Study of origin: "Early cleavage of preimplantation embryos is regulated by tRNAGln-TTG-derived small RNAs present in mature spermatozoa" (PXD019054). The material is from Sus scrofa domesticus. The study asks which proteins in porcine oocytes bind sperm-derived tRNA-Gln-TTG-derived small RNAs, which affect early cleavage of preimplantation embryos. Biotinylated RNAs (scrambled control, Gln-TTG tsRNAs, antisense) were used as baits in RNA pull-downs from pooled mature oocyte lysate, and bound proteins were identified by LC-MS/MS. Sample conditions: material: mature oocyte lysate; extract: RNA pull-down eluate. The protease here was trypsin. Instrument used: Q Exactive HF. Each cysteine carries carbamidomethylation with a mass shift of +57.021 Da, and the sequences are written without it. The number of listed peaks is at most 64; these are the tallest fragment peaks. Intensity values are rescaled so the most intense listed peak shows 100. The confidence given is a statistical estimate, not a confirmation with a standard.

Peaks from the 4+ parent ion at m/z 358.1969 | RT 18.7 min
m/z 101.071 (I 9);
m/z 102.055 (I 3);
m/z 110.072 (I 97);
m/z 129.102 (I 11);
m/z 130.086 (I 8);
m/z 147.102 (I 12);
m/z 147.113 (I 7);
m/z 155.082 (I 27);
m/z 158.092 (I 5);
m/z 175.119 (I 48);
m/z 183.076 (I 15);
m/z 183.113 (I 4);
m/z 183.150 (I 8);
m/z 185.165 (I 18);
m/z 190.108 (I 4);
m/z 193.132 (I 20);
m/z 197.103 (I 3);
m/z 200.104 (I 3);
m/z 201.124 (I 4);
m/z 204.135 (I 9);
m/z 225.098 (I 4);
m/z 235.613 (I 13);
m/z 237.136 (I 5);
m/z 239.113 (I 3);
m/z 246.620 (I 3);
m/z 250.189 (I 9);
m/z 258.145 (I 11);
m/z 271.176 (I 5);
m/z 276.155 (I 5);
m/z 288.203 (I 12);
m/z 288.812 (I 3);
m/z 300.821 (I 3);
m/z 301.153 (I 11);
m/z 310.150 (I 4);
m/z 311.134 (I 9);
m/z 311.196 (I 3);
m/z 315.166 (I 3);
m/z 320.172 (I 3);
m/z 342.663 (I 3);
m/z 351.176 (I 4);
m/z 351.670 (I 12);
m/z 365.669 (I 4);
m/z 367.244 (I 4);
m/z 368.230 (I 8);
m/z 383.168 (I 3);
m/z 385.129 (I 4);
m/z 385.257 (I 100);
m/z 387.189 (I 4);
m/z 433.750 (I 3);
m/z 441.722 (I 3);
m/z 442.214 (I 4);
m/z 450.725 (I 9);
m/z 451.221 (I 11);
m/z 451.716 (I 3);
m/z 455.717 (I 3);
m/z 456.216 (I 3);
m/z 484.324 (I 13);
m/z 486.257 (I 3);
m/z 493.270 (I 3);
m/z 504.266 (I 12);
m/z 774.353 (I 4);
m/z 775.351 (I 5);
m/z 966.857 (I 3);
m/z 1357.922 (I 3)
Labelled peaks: 175.12 [y1], 288.20 [y2], 385.26 [y3], 193.13 [y3++], 484.32 [y4], 311.20 [y5++], 433.75 [y8++], 200.10 [b2], 158.09 [y1-NH3], 271.18 [y2-NH3], 367.24 [y3-H2O], 368.23 [y3-NH3], 493.27 [y9-H2O++], 183.08 [b2-NH3], 310.15 [b3-H2O], 311.13 [b3-NH3], 101.07 [a1], 197.10 [internal SH-CO], 225.10 [internal SH], 237.14 [internal VH], 239.11 [internal HT], 383.17 [internal HTGS], 110.07 [imm(H)]
Shortlist:
1. QAQVHTGSHVPLR (0.99)
Calculated mass: 1428.7586 Da; Precursor mass error: -0.1 ppm; Matched intensity: 58%; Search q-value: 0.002; Neutral mass: 1428.758 Da; Specificity: one end was not made by the enzyme; Residues whose order the peaks leave open: Q1-A2, Q3-H5, T6-S8